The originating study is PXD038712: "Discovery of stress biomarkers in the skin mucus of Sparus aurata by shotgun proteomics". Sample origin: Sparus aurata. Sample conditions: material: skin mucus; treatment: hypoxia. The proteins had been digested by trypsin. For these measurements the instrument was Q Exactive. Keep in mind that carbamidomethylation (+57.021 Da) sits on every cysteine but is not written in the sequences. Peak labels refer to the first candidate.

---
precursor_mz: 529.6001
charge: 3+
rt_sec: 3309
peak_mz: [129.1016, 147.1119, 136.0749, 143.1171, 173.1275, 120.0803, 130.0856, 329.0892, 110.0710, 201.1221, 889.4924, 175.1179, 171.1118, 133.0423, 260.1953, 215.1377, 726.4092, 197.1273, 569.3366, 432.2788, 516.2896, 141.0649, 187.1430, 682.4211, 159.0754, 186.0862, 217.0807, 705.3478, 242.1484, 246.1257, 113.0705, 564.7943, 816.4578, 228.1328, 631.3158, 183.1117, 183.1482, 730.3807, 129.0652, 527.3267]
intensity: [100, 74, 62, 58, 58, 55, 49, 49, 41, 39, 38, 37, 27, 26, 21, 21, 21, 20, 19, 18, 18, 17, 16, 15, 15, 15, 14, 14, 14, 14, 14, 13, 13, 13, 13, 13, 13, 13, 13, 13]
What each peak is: 129.1016 y1-H2O | 147.1119 y1 | 130.0856 y1-NH3 | 329.0892 b3-NH3 | 110.0710 immonium H | 133.0423 immonium C(cam) | 260.1953 y2 | 569.3366 y5 | 432.2788 y4 | 682.4211 y6 | 186.0862 b2 | 564.7943 y10++
Ranking:
1. QGCLTDTELHTALK 0.99
Calculated monoisotopic mass: 1585.7770 Da
Precursor mass error: +0.9 ppm
Bonds covered: 7 of 13
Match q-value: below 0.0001
Taxon: Sparus aurata
Order taken from the database: Q1-G2, C3-L4, T5-E8, T11-A12